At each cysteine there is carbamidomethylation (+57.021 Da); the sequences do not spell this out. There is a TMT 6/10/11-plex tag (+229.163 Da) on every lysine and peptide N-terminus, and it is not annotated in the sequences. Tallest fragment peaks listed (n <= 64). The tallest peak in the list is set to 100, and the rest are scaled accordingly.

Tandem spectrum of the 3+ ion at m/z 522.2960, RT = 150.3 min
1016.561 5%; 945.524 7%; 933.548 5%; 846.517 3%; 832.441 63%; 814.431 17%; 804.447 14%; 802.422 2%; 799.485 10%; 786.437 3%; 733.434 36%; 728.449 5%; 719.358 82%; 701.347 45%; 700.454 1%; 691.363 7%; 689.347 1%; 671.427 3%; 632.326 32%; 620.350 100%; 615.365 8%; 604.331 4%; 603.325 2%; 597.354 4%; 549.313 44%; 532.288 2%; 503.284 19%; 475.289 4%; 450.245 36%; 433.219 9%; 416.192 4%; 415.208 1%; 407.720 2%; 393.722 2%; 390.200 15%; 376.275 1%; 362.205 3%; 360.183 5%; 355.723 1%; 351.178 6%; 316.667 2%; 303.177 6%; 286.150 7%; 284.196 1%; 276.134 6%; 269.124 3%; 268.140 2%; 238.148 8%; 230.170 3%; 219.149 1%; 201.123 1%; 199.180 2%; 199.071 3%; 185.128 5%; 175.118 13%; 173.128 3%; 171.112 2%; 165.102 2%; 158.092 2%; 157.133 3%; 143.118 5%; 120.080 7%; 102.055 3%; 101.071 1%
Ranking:
* CIESLIAVFQR	0.99
Elemental formula: C67[13C]4H118N17[15N]O19S
Monoisotopic mass: 1563.8646 Da
Mass error: +1.0 ppm
Backbone bonds with an ion: 10 of 10
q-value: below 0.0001
From protein: Protein S100 (S100A11, A0ABI7ZF55)
Species: Felis catus
Residues whose order the peaks leave open: none
Interpreted peaks:
- y1, 175.118
- y2, 303.177
- y3, 450.245
- y4, 549.313
- y5, 620.350
- y6, 733.434
- y7, 846.517
- y8, 933.548
- b1, 390.200
- b2, 503.284
- b3, 632.326
- b4, 719.358
- b5, 832.441
- b6, 945.524
- b7, 1016.561
- y1-NH3, 158.092
- y2-NH3, 286.150
- y3-NH3, 433.219
- y4-NH3, 532.288
- y5-NH3, 603.325
- b4-H2O, 701.347
- b5-H2O, 814.431
- a1, 362.205
- a2, 475.289
- a3, 604.331
- a4, 691.363
- a5, 804.447
- internal-AV-CO, 143.118
- internal-IA-CO, 157.133
- internal-AV, 171.112
- internal-SL-CO, 173.128
- internal-IA, 185.128
- internal-SL, 201.123
- internal-FQ, 276.134
- internal-IAV, 284.196
- immonium Q, 101.071
- immonium E, 102.055
- immonium F, 120.080
- intact tag, 230.170

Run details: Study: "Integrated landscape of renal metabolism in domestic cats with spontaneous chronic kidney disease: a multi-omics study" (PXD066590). The sample under study is from Felis catus. The sample: material: kidney cortex. Proteolysis: trypsin. These spectra were measured on Orbitrap Fusion Lumos.